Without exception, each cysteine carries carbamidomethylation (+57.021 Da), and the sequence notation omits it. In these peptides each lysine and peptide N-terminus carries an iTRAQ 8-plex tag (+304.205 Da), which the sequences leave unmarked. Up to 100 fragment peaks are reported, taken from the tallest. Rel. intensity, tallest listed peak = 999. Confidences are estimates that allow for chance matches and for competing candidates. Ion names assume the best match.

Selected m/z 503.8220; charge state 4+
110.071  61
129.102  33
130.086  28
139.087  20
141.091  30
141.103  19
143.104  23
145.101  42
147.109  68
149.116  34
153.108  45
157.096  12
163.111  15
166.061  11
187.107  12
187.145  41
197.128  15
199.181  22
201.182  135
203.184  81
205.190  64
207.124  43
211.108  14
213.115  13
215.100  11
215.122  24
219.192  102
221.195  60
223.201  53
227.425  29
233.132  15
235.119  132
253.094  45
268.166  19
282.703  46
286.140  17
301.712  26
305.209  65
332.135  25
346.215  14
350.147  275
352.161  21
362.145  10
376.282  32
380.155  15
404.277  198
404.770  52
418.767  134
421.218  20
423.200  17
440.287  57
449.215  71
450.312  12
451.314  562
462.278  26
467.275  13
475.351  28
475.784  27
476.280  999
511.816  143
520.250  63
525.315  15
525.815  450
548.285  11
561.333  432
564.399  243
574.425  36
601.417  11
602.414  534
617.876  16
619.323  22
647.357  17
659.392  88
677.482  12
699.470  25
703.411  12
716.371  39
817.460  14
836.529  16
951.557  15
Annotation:
mz,ion
451.314,y1 +K
564.399,y2 +L
282.703,y2++
677.482,y3 +I
404.277,b1 +V
602.414,b3 +VV
699.470,b4 +P
836.529,b5 +H
418.767,b5++
951.557,b6 +D
476.280,b6++
525.815,b7++ +V
561.333,b8++ +A
617.876,b9++ +L
467.275,b6-H2O++
659.392,b10-H2O++
376.282,a1
475.351,a2
574.425,a3
187.107,int(DV-CO)
197.128,int(VP)
207.124,int(PH-CO)
215.100,int(DV)
235.119,int(PH)
253.094,int(HD)
286.140,int(DVA)
350.147,int(PHD)
352.161,int(HDV)
423.200,int(HDVA)
449.215,int(VPHD)
520.250,int(PHDVA)
110.071,H immonium
305.209,cleaved tag
Peptide call: VVVPHDVALTILK - 99%
Monoisotopic mass: 2011.2655 Da
Matched intensity: 74%
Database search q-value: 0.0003
From protein: Heat shock protein family A (Hsp70) member 12B (HSPA12B, A0A8C2QV35)
Organism: Capra hircus
Measured neutral mass: 2011.259 Da

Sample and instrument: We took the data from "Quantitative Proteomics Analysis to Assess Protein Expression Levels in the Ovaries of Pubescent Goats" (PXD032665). Sampled organism(s): Capra hircus. Sample conditions: strain: Anhui white goat; material: ovary; itraq mix: prepubertal and pubertal ovaries. The proteins underwent trypsin digestion. Analysis was carried out on Q Exactive HF.